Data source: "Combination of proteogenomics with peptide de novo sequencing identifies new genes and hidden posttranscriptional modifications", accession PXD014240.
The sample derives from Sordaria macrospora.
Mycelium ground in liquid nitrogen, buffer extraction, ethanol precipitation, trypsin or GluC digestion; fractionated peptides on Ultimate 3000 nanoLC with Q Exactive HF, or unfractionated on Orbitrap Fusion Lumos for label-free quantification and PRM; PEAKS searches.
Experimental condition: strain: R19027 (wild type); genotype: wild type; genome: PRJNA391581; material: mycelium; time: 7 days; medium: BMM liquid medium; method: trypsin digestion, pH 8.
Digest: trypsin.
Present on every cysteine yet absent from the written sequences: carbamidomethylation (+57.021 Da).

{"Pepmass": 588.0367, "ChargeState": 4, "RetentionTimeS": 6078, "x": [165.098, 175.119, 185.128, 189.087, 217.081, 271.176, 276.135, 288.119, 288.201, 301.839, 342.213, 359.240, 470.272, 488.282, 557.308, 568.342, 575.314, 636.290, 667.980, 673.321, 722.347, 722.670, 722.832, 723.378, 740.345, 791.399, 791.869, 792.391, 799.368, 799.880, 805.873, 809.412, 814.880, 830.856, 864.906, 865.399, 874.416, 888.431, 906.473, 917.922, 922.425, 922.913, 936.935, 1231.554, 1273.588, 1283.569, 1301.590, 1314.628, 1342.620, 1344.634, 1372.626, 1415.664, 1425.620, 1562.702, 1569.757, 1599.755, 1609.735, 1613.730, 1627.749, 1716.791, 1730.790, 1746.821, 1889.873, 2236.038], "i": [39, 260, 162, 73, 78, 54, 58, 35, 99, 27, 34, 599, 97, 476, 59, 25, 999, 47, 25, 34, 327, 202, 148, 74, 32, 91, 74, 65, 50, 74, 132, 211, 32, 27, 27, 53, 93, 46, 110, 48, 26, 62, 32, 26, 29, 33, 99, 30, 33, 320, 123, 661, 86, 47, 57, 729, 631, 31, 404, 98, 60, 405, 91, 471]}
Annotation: 175.119 (y1 +R), 288.201 (y2 +L), 359.240 (y3 +A), 488.282 (y4 +E), 575.314 (y5 +S), 809.412 (y7 +SF), 906.473 (y8 +P), 1889.873 (y17), 2236.038 (y20 +AFQ), 185.128 (b2 +LA), 1301.590 (b11), 1372.626 (b12 +A), 1627.749 (b15 +APS), 271.176 (y2-NH3), 342.213 (y3-NH3), 470.272 (y4-H2O), 557.308 (y5-H2O), 791.399 (y7-H2O), 792.391 (y7-NH3), 936.935 (y17-NH3++), 1283.569 (b11-H2O), 1609.735 (b15-H2O), 1273.588 (a11), 1344.634 (a12), 1599.755 (a15), 189.087 (internal-SE-CO), 217.081 (internal-SE), 276.135 (internal-FQ), 288.119 (internal-SEA)
Candidate: LAFQEFMIVPSAAPSFSEALR with a calcium ion in place of two protons (+37.947 Da) (unlocalised)
Probability: 90%
Protein match: Enolase (SMACR_00379, A0A8S8ZQ61) | Protein's organism: Sordaria macrospora